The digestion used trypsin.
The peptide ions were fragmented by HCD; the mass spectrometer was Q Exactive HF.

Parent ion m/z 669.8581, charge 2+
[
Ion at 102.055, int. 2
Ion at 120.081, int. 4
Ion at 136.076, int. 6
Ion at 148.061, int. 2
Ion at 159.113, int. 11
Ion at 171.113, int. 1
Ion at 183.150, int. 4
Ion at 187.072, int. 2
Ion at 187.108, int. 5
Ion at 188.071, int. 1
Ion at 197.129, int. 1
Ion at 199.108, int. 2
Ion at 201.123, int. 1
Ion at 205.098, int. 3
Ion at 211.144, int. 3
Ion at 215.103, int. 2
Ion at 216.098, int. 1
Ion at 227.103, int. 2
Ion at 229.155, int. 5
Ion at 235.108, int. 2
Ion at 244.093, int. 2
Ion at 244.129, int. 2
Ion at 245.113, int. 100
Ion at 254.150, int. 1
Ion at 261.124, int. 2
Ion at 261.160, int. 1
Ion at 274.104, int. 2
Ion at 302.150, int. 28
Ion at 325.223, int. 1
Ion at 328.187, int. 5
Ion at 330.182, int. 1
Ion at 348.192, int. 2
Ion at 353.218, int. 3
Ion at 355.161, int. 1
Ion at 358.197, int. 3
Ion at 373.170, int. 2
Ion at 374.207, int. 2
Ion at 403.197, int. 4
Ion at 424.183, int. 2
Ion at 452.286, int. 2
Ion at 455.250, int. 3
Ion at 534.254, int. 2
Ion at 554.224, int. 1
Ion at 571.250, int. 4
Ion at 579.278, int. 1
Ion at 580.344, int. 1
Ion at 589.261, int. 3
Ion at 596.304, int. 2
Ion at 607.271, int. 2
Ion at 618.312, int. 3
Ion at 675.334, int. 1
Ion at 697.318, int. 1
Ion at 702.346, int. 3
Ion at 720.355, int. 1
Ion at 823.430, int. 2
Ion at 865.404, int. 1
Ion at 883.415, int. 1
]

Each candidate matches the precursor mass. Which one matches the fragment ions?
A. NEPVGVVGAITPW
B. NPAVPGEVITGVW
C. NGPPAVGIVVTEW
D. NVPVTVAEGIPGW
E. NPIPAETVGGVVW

Candidate A.

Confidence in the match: confident
Peak assignments: {"102.055": "immonium E", "205.098": "y1", "216.098": "a2", "244.093": "b2", "302.150": "y2", "403.197": "y3", "579.278": "b6-NH3", "596.304": "b6", "823.430": "b9"}